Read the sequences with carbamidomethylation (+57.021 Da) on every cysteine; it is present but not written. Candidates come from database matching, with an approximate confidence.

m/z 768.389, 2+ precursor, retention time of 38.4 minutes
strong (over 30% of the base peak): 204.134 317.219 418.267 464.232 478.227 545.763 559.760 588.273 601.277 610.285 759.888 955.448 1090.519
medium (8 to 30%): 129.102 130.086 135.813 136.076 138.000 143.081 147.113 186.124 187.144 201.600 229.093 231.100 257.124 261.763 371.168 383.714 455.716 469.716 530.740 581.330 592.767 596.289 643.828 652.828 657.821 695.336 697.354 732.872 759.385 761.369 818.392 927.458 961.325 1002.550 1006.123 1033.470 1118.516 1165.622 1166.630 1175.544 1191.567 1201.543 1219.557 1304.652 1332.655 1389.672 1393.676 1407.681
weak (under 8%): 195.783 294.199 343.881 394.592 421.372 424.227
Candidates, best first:
* AANNYARGHYTIGK (prob. 99%)
Modifications: none | Intensity explained: 72% | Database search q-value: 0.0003 | Observed mass: 1534.763 Da
Fragment matches:
147.113	y1+
204.134	y2+
317.219	y3+
418.267	y4+
581.330	y5+
1002.550	y9+
1165.622	y10+
697.354	y12++
732.872	y13++
143.081	b2+
257.124	b3+
371.168	b4+
761.369	b7+
818.392	b8+
955.448	b9+
478.227	b9++
1118.516	b10+
559.760	b10++
1219.557	b11+
610.285	b11++
1332.655	b12+
1389.672	b13+
695.336	b13++
129.102	y1-H2O+
130.086	y1-NH3+
186.124	y2-H2O+
469.716	b9-NH3++
1201.543	b11-H2O+
601.277	b11-H2O++
657.821	b12-H2O++
927.458	a9+
1090.519	a10+
1191.567	a11+
1304.652	a12+
759.385	precursor-H2O++
229.093	int(NN)
136.076	imm. Y
1166.630	y10+ iso1

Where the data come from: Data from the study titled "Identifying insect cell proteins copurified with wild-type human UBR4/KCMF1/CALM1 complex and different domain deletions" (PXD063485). In terms of species, the sample is from Trichoplusia ni. Recorded for this sample: strain: High Five cells; material: purified recombinant human UBR4/KCMF1/CALM1 complex with copurified insect proteins; extract: HisTrap affinity and size-exclusion purification. Enzymatic digestion was performed using trypsin. These are HCD spectra acquired on Orbitrap Exploris 480.